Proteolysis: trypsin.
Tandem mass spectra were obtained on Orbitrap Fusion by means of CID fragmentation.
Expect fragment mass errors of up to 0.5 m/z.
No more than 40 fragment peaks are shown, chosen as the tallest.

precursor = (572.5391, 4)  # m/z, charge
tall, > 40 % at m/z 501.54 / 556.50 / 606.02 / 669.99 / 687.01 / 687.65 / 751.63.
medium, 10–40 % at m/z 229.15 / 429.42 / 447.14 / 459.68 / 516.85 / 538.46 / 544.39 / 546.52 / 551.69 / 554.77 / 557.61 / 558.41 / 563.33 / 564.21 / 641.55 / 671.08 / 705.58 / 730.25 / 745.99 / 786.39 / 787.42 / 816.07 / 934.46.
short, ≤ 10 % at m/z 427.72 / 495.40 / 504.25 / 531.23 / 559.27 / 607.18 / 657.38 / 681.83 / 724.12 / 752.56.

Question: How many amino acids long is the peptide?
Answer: Residues: 20.

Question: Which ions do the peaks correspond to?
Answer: [(229.15, "b2"), (427.72, "y7^2"), (447.14, "y12^3"), (501.54, "y13^3"), (544.39, "y14^3"), (556.50, "y9^2"), (606.02, "y10^2"), (641.55, "y11^2"), (657.38, "b6"), (669.99, "y12^2"), (687.01, "y18^3"), (730.25, "y19^3"), (751.63, "y13^2"), (786.39, "b7"), (787.42, "b7+i"), (816.07, "y14^2")]

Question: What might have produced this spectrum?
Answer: VETDLVEYGAVEQHPKMEGR (99%)

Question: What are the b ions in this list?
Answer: b2, b6 and b7.

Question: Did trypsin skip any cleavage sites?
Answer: Missed cleavages: 1; C-terminal to K16.

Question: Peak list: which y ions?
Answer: y7, y9, y10, y11, y12, y13, y14, y18 and y19.

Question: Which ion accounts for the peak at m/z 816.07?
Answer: m/z 816.07 is identified as y14^2, representing the last 14 residues (EYGAVEQHPKMEGR), charge 2+.